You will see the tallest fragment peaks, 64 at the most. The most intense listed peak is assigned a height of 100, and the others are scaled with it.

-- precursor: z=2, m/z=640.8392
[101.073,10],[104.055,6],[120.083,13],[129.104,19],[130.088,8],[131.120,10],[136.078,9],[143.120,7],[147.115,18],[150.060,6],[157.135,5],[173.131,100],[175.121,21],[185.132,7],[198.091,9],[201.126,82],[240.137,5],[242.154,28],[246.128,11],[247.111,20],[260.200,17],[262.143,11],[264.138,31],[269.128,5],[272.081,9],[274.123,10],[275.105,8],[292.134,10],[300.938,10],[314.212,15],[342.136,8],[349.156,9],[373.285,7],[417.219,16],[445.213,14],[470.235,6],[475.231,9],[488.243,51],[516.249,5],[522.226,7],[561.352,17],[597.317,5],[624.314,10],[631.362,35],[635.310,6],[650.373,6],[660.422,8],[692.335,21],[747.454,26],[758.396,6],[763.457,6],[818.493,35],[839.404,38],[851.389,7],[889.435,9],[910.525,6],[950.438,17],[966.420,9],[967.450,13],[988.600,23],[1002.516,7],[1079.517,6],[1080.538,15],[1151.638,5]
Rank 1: SLLQFGFPEDK [99%]
Mods: none; Formula: C60H89N13O18; Calculated mass: 1279.6449 Da; Precursor mass error: +14.8 ppm; Matched intensity: 48%; Cleavages seen: 9 of 10; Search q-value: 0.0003
Peak annotations:
147.115,y1 +K
262.143,y2 +D
488.243,y4 +PE
635.310,y5 +F
692.335,y6 +G
839.404,y7 +F
597.317,y10²⁺ +LLQ
201.126,b2 +SL
314.212,b3 +L
129.104,y1-H2O
130.088,y1-NH3
470.235,y4-H2O
950.438,y8-NH3
475.231,y8-H2O²⁺
1002.516,b9-NH3
173.131,a2
242.154,int. LQ
342.136,int. PED
101.073,immonium Q
120.083,immonium F
Probable co-eluting peptide: QYGLASVGMILK, 2+, precursor 640.37. Ions: y2 260.200, b2 292.134, b3 349.156, y3 373.285, y5 561.352, y6 660.422, y7 747.454, y8 818.493, y10 988.600

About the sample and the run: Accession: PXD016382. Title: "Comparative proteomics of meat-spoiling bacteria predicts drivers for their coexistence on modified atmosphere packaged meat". The sample: material: bacterial cells; medium: meat simulation medium; time: exponential growth phase. Protein digestion was performed with trypsin. Spectra from Q Exactive HF-X, fragmentation method HCD.